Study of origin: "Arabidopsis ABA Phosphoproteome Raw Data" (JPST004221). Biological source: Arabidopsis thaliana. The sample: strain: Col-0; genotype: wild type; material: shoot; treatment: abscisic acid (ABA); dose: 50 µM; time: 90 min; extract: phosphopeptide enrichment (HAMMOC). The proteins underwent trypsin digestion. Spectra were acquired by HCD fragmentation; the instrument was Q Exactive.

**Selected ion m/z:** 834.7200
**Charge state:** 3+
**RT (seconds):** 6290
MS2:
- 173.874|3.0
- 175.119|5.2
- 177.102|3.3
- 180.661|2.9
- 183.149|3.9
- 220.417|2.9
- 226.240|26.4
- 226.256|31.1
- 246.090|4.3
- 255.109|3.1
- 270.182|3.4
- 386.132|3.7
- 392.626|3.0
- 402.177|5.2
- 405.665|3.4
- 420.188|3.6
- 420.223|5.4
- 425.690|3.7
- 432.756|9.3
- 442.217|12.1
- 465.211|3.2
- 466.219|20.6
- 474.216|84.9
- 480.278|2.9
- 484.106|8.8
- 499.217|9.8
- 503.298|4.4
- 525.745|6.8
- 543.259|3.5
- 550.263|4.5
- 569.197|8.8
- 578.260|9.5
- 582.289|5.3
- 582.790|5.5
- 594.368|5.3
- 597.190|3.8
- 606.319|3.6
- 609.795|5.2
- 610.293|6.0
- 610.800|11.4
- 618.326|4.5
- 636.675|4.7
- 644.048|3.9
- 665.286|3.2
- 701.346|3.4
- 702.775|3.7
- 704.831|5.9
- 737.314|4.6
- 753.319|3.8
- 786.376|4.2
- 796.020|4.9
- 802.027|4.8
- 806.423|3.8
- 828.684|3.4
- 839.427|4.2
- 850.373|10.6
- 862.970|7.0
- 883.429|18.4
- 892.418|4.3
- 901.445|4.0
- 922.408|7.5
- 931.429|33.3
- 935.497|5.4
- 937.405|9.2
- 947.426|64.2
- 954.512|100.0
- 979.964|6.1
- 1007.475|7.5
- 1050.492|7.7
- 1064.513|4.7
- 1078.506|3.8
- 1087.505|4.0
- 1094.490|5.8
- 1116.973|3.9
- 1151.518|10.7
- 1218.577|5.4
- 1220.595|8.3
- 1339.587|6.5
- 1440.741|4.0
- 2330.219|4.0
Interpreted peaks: 175.119 -> y_1; 420.223 -> y_4; 753.319 -> y_7; 850.373 -> y_8; 425.690 -> y_8²⁺; 947.426 -> y_9; 474.216 -> y_9²⁺; 1094.490 -> y_10; 1151.518 -> y_11; 1339.587 -> y_13; 578.260 -> b_5; 665.286 -> b_6; 937.405 -> b_9; 1050.492 -> b_10; 1220.595 -> b_12; 786.376 -> y_8-CH4SO; 883.429 -> y_9-CH4SO; 442.217 -> y_9-CH4SO²⁺; 465.211 -> y_9-H2O²⁺; 480.278 -> b_5-H3PO4; 839.427 -> b_9-H3PO4; 550.263 -> a_5; 246.090 -> int GMG
Peptide: LTS(ph)PVSSGQLLGMGFPPGM(ox)ESTGR
Estimated probability: 80%
Alternatives: LT(ph)SPVSSGQLLGMGFPPGM(ox)ESTGR - 15%
The fragments leave the site open.
Observed mass: 2501.138 Da